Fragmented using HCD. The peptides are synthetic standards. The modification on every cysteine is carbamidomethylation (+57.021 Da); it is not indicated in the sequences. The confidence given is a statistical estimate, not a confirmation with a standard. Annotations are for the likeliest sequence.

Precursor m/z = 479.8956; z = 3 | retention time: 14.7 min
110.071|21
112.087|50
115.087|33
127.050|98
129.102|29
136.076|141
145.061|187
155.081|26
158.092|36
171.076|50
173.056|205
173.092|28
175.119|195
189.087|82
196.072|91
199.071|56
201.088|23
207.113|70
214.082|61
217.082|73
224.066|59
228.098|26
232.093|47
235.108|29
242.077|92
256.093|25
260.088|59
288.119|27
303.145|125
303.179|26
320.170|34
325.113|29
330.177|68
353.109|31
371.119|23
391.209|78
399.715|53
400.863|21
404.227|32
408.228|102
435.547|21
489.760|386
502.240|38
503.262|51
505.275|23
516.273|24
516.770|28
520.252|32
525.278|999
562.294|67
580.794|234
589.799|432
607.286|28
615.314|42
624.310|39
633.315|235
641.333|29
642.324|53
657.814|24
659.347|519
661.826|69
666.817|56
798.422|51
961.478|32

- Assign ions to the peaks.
  immonium R-NH3	112.09
immonium Y	136.08
a2+	145.06
int PG	155.08
y1-NH3+	158.09
b2+	173.06
int EA-CO	173.09
y1+	175.12
int SE-CO	189.09
int SE-H2O	199.07
int EA	201.09
int AY-CO	207.11
int SE	217.08
a3+	232.09
int AY	235.11
b3-H2O+	242.08
b3+	260.09
int SEA	288.12
y2+	303.18
int YR	320.17
y6++	330.18
b4-H2O+	371.12
int AYR	391.21
y7-NH3++	399.72
y3+	404.23
y7++	408.23
y8++	489.76
y4+	505.28
y9-H2O++	516.27
y9-NH3++	516.77
int EAYR	520.25
y9++	525.28
y5+	562.29
y10-H2O++	580.79
y10++	589.80
y11-H2O++	624.31
y11++	633.32
y6-H2O+	641.33
y6-NH3+	642.32
y6+	659.35
y12++	661.83
y7-NH3+	798.42
y8-NH3+	961.48

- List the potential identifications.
  DGSEAYRPGTTQR
Estimated confidence: 0.99
Also possible: none

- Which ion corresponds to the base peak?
  The identity of the m/z 525.278 peak is y9++: the last 9 residues (AYRPGTTQR), charge 2+.

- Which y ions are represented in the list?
  y1, y2, y3, y4, y5, y6, y7, y8, y9, y10, y11 and y12.